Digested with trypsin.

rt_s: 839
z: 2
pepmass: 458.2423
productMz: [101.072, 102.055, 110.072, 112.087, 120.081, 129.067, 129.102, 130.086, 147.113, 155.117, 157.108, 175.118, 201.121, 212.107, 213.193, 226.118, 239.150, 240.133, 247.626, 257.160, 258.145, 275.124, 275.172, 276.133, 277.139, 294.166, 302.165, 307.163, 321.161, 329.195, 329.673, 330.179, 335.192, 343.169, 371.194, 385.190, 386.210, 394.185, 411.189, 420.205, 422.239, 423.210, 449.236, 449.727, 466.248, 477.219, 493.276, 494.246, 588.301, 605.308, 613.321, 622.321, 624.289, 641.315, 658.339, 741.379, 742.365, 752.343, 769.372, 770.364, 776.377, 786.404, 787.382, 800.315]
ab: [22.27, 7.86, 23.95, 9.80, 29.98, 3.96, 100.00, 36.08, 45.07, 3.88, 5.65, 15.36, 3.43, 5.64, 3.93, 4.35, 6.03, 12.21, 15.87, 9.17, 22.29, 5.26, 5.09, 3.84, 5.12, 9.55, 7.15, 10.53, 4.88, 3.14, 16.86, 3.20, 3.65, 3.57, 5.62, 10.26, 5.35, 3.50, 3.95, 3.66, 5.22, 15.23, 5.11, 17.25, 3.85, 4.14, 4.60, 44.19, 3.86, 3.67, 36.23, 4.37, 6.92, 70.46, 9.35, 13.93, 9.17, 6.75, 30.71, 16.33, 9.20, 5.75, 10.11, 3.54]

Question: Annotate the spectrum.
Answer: 101.072 = immonium Q | 102.055 = immonium E | 110.072 = immonium H | 112.087 = immonium R-NH3 | 120.081 = immonium F | 129.102 = y1-H2O | 130.086 = y1-NH3 | 147.113 = y1 | 247.626 = b4 2+ | 257.160 = y2-H2O | 258.145 = y2-NH3 | 275.172 = y2 | 276.133 = internal FQ | 277.139 = b2-NH3 | 294.166 = b2 | 321.161 = b5 2+ | 385.190 = b6 2+ | 422.239 = y3 | 423.210 = b3 | 449.236 = precursor-H2O 2+ | 449.727 = precursor-NH3 2+ | 466.248 = a4 | 477.219 = b4-NH3 | 493.276 = y4 | 494.246 = b4 | 613.321 = a5 | 622.321 = y5 | 624.289 = b5-NH3 | 641.315 = b5 | 741.379 = a6 | 752.343 = b6-NH3 | 769.372 = b6

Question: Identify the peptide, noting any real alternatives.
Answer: RHEAFQK
P(correct): 0.99

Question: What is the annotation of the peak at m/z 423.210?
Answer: Identity of m/z 423.210: b3 - the first 3 residues (RHE), charge 1+.

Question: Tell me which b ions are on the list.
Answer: b2, b3, b4, b5 and b6.

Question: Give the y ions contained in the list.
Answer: y1, y2, y3, y4 and y5.

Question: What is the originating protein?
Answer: Spectrin beta chain (Sptbn2, Q68FG2), residues 2054 to 2060.